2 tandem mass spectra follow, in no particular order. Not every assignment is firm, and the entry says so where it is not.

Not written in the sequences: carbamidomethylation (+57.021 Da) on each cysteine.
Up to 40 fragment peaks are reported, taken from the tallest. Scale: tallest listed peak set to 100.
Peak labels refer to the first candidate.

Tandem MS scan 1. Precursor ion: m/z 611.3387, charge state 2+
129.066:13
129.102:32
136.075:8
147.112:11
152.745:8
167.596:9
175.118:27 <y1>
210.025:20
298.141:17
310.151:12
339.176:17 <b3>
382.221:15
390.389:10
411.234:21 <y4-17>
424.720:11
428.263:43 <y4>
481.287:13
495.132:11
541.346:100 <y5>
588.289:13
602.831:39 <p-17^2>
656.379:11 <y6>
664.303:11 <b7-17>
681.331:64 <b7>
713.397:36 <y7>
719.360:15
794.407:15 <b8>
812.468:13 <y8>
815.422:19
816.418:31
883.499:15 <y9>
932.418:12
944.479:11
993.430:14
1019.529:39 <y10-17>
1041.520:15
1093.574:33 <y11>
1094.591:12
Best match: KGH(+15.99)AVGDIPGVR
Chance of being right: 0.75

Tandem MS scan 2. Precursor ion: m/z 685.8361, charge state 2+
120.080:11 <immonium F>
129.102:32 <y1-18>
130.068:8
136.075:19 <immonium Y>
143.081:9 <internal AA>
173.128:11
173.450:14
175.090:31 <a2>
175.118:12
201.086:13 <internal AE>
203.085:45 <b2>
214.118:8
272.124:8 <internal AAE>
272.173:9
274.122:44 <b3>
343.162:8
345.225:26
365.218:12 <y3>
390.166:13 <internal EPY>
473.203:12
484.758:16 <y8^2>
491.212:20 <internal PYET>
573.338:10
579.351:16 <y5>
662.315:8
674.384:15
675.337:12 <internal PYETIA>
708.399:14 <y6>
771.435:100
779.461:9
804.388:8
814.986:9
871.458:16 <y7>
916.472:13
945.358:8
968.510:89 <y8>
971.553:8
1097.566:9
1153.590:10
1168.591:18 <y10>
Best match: MAAEPYETIAFK
Chance of being right: 0.99
Calculated mass: 1369.6588 Da
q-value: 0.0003
Protein: Splicing factor 3A subunit 2 (SF3A2, Q15428)
Termini: one end was not made by the enzyme

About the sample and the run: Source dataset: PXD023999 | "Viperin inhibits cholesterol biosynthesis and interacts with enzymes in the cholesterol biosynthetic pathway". Species: Homo sapiens. The study asks how the antiviral protein viperin affects cholesterol biosynthesis and which proteins it binds. FLAG-tagged viperin or empty vector was expressed in HEK293T cells, and anti-FLAG immunoprecipitates were analysed by label-free proteomics in triplicate to define the viperin interactome. Conditions of this sample: strain: HEK293T; material: cells; genotype: 3x-FLAG empty vector; treatment: anti-FLAG pull-down; extract: anti-FLAG immunoprecipitation. Enzymatic digestion was performed using trypsin. Instrument used: Orbitrap Fusion. Fragmentation used: HCD.